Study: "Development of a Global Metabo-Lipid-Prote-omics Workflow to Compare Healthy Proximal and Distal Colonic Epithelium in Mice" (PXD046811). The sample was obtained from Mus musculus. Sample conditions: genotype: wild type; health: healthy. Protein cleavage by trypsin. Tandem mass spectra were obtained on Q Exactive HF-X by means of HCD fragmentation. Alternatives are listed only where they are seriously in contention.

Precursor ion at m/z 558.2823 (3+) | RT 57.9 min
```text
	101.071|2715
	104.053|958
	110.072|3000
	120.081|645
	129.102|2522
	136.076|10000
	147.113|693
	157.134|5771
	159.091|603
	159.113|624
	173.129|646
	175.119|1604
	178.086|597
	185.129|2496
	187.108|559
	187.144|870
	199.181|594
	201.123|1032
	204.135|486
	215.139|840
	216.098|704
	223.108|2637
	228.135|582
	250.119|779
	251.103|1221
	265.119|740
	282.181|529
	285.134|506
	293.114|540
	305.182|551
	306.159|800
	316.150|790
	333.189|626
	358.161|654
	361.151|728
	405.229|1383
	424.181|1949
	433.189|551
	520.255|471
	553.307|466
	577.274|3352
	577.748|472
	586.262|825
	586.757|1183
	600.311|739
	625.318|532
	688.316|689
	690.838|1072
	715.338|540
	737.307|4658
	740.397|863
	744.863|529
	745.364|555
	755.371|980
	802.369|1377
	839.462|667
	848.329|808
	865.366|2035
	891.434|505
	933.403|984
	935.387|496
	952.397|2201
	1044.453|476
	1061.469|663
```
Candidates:
- AILSVQQMSDGTHTGK: 0.99
Modifications: none
Elemental formula: C69H117N21O25S
Monoisotopic mass: 1671.8250 Da
Mass error: +0.0 ppm
Share of listed intensity explained: 34%
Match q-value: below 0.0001
Species: Mus musculus
Residues the ladder does not order: A1-I2, S4-Q6, G11-H13
Fragment assignments: imm(Q) 101.071, imm(M) 104.053, imm(H) 110.072, y1-18 129.102, y1 147.113, a2 157.134, b2 185.129, y2-17 187.108, y2 204.135, y3 305.182, y11-18^2 586.262, y11-17^2 586.757, y6 600.311, y13^2 688.316, y7 715.338, y14^2 744.863, y14^2 M+1 745.364, y8 802.369, y9 933.403, y10 1061.469